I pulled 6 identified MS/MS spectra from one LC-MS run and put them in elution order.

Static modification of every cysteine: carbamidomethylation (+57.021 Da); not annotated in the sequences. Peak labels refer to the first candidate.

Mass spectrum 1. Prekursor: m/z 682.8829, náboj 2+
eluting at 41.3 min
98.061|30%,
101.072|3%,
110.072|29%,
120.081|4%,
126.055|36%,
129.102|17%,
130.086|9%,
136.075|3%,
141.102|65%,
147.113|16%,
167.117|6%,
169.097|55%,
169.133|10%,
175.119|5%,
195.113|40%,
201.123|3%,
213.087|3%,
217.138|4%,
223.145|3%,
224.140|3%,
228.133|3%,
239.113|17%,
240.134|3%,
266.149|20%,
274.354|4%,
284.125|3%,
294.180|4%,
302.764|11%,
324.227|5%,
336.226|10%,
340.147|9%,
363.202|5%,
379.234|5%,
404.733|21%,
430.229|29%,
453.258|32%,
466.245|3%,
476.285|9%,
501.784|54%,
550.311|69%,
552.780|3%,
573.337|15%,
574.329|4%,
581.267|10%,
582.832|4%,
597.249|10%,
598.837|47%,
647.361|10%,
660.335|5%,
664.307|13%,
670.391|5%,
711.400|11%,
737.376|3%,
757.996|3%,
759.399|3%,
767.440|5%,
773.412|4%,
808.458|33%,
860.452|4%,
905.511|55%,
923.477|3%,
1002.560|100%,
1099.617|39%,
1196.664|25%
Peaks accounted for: 147.11 = y_1, 430.23 = y_4, 711.40 = y_7, 808.46 = y_8, 404.73 = y_8^2, 905.51 = y_9, 453.26 = y_9^2, 1002.56 = y_10, 501.78 = y_10^2, 1099.62 = y_11, 550.31 = y_11^2, 1196.66 = y_12, 598.84 = y_12^2, 647.36 = y_13^2, 169.10 = b_2, 266.15 = b_3, 363.20 = b_4, 129.10 = y_1-H2O, 130.09 = y_1-NH3, 141.10 = a_2, 167.12 = int(PP-CO), 195.11 = int(PP), 284.13 = int(PGE), 379.23 = int(PPLA), 476.29 = int(PPPLA), 573.34 = int(PPPPLA)
Putative peptide: APPPPPPPLAPGEK, 0.99
Mass error: +0.9 ppm

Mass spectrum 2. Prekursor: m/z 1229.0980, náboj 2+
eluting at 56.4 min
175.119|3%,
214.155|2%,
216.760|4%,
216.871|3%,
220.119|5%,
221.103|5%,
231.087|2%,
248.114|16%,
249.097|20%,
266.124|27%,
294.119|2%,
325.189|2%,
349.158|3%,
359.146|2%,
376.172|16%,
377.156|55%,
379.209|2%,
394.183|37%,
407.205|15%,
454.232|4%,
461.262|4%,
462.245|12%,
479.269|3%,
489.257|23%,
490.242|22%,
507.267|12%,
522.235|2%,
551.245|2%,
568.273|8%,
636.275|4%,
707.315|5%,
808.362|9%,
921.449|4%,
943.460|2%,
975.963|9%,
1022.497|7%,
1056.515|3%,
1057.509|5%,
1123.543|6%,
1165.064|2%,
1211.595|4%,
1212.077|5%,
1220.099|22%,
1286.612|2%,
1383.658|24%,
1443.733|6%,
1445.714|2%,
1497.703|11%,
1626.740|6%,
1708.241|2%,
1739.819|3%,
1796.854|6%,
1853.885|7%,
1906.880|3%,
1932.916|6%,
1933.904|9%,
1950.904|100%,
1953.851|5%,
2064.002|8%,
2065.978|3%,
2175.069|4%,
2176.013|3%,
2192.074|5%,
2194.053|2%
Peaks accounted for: 175.12 = y_1, 407.21 = y_3, 522.24 = y_4, 636.28 = y_5, 707.32 = y_6, 808.36 = y_7, 921.45 = y_8, 1022.50 = y_9, 1123.54 = y_10, 1286.61 = y_11, 1383.66 = y_12, 1497.70 = y_13, 1626.74 = y_14, 1739.82 = y_15, 1796.85 = y_16, 1853.89 = y_17, 1950.90 = y_18, 975.96 = y_18^2, 2064.00 = y_19, 2192.07 = y_20, 1165.06 = y_21^2, 266.12 = b_2, 394.18 = b_3, 507.27 = b_4, 1932.92 = y_18-H2O, 1933.90 = y_18-NH3, 248.11 = b_2-H2O, 249.10 = b_2-NH3, 376.17 = b_3-H2O, 377.16 = b_3-NH3, 489.26 = b_4-H2O, 490.24 = b_4-NH3, 943.46 = b_9-NH3, 1056.52 = b_10-H2O, 1057.51 = b_10-NH3, 479.27 = a_4, 1220.10 = parent-H2O^2, 325.19 = int(IPGG), 379.21 = int(HQI), 454.23 = int(LENP), 568.27 = int(PGGLEN)
Putative peptide: QHQIPGGLENPYTTLTANDMTR, 0.99
Mass error: +2.5 ppm

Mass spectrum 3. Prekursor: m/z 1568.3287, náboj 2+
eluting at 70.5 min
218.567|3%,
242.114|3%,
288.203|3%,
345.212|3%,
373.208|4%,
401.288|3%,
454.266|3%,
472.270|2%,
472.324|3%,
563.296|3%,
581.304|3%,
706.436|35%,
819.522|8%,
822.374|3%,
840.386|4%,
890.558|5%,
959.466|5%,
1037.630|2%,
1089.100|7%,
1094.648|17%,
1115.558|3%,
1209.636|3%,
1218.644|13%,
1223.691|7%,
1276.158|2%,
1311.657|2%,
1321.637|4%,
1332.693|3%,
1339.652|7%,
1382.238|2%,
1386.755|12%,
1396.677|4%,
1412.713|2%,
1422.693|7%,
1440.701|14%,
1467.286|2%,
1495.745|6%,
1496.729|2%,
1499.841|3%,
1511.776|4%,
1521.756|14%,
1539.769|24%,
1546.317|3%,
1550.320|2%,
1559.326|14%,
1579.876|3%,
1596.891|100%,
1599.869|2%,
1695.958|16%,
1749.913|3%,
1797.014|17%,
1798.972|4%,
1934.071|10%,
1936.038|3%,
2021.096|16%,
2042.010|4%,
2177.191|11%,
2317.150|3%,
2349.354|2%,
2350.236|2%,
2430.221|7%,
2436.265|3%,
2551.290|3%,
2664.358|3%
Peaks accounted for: 288.20 = y_2, 401.29 = y_3, 472.32 = y_4, 706.44 = y_6, 819.52 = y_7, 890.56 = y_8, 1037.63 = y_9, 1094.65 = y_10, 1223.69 = y_11, 1386.76 = y_12, 1499.84 = y_13, 1596.89 = y_14, 1695.96 = y_15, 1797.01 = y_16, 1934.07 = y_17, 2021.10 = y_18, 2177.19 = y_20, 1089.10 = y_20^2, 2436.27 = y_23, 1218.64 = y_23^2, 2551.29 = y_24, 1276.16 = y_24^2, 1382.24 = y_26^2, 1467.29 = y_28^2, 373.21 = b_4, 959.47 = b_10, 1115.56 = b_12, 1339.65 = b_14, 1440.70 = b_15, 1539.77 = b_16, 1749.91 = b_18, 2042.01 = b_20, 2317.15 = b_23, 2430.22 = b_24, 2664.36 = b_26, 1579.88 = y_14-NH3, 1209.64 = y_23-H2O^2, 242.11 = b_3-H2O, 454.27 = b_5-H2O, 1321.64 = b_14-H2O, 1422.69 = b_15-H2O, 1521.76 = b_16-H2O, 345.21 = a_4, 1311.66 = a_14, 1412.71 = a_15, 1511.78 = a_16, 1559.33 = parent-H2O^2
Putative peptide: TTGIVLDSGDGVSHTVPIYEGFALPHAILR, 0.99
Mass error: +0.9 ppm

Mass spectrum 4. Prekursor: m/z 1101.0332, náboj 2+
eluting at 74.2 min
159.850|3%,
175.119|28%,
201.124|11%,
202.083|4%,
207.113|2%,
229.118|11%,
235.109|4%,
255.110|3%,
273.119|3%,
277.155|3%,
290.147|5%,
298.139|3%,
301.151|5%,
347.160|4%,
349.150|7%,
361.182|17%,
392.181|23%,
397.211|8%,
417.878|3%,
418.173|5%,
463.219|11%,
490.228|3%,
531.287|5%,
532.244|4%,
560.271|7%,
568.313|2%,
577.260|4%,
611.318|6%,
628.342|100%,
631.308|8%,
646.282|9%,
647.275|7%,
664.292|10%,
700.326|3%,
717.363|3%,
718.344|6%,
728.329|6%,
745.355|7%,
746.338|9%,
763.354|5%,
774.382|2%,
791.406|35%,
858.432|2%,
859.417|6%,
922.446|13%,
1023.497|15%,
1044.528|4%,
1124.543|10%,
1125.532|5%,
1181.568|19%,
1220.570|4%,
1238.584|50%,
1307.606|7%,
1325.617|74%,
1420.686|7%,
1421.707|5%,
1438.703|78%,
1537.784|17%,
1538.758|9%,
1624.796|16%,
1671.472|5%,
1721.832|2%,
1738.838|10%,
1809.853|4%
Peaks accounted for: 175.12 = y_1, 290.15 = y_2, 361.18 = y_3, 531.29 = y_5, 628.34 = y_6, 791.41 = y_7, 922.45 = y_8, 1023.50 = y_9, 1124.54 = y_10, 1181.57 = y_11, 1238.58 = y_12, 1325.62 = y_13, 1438.70 = y_14, 1537.78 = y_15, 1624.80 = y_16, 1738.84 = y_17, 229.12 = b_2, 392.18 = b_3, 463.22 = b_4, 577.26 = b_5, 664.29 = b_6, 763.35 = b_7, 273.12 = y_2-NH3, 611.32 = y_6-NH3, 774.38 = y_7-NH3, 1220.57 = y_12-H2O, 1307.61 = y_13-H2O, 1420.69 = y_14-H2O, 1721.83 = y_17-NH3, 646.28 = b_6-H2O, 647.28 = b_6-NH3, 745.36 = b_7-H2O, 746.34 = b_7-NH3, 858.43 = b_8-H2O, 859.42 = b_8-NH3, 201.12 = a_2, 202.08 = int(NS), 207.11 = int(YA-CO), 235.11 = int(YA), 277.16 = int(LY), 301.15 = int(NSV), 349.15 = int(YAN)
Putative peptide: DLYANSVLSGGTTMYPGIADR, 0.99
Mass error: +2.2 ppm

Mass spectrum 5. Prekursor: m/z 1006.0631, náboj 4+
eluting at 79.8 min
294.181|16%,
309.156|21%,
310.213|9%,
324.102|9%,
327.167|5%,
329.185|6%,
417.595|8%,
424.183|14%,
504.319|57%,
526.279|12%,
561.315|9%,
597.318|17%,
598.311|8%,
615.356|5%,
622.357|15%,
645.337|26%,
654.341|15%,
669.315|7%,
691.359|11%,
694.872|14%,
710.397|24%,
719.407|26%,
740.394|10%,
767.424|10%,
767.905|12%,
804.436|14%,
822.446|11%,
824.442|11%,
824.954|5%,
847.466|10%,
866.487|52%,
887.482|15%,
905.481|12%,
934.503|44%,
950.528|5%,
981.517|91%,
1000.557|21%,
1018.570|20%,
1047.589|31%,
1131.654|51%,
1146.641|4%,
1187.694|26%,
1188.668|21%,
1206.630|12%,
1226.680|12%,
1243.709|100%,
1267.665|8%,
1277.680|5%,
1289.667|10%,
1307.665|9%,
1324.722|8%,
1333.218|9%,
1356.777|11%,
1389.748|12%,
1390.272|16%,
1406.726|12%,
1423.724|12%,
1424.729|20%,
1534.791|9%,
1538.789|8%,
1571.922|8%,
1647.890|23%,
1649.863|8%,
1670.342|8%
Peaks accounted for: 294.18 = y_2, 504.32 = y_4, 719.41 = y_6, 847.47 = y_7, 934.50 = y_8, 1047.59 = y_9, 1146.64 = y_10, 1243.71 = y_11, 622.36 = y_11^2, 1356.78 = y_12, 1187.69 = y_23^2, 526.28 = b_5, 597.32 = b_6, 710.40 = b_7, 767.42 = b_8, 866.49 = b_9, 981.52 = b_10, 1206.63 = b_12, 1307.67 = b_13, 654.34 = b_13^2, 1406.73 = b_14, 1534.79 = b_15, 767.91 = b_15^2, 1647.89 = b_16, 824.44 = b_16^2, 1333.22 = b_27^2, 1389.75 = b_28^2, 615.36 = y_5-NH3, 1226.68 = y_11-NH3, 1289.67 = b_13-H2O, 645.34 = b_13-H2O^2, 694.87 = b_14-H2O^2, 1267.67 = b_26-H2O^2, 1324.72 = b_27-NH3^2, 309.16 = int(PQT-H2O), 310.21 = int(IPV), 327.17 = int(PQT), 561.32 = int(PVIGGH)
Putative peptide: AFIGHALGVDPQTVQIPVIGGHSGVTILPVLSQSQPLFK, 0.99
Mass error: +0.8 ppm

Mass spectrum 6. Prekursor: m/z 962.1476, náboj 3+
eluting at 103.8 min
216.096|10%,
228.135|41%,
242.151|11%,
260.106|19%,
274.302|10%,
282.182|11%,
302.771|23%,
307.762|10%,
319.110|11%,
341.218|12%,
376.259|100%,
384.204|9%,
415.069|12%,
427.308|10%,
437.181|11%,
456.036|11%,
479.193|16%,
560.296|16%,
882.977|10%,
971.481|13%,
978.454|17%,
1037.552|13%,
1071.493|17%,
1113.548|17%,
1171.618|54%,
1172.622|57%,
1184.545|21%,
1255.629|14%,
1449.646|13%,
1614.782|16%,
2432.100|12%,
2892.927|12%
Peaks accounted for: 560.30 = y_5, 1071.49 = y_9, 1255.63 = y_11, 1614.78 = y_14, 971.48 = y_17^2, 260.11 = b_2, 1171.62 = b_11, 242.15 = int(IAG), 1172.62 = b_11 isotope
Putative peptide: MQSEIAGLLVEVMDIALHCVDGNELK, 0.90
Mass error: +1.0 ppm

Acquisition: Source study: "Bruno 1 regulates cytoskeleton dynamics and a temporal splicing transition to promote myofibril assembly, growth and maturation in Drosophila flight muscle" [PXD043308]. This one is from Drosophila melanogaster. Experimental condition: material: flight muscle. Digest: trypsin. Run on Q Exactive HF, fragmented with HCD.